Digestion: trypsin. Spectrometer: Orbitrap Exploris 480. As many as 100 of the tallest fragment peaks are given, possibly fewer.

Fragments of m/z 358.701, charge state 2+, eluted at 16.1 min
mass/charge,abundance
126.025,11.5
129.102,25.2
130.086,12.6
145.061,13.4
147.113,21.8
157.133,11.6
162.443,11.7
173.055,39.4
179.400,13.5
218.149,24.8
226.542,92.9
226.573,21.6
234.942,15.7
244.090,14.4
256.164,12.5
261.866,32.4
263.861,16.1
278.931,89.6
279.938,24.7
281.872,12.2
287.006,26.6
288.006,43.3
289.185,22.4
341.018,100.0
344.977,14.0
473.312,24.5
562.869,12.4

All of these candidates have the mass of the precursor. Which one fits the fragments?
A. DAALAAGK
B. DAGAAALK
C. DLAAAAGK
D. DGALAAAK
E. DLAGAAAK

Pick D, DGALAAAK. Matches (b and y ions) = 1 for A, 3 for B, 1 for C, 6 for D and 3 for E.

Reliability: confident, 98%
Peak identities:
147.11,y1
218.15,y2
289.19,y3
473.31,y5
173.06,b2
244.09,b3
129.10,y1-H2O
130.09,y1-NH3
145.06,a2
256.16,int ALA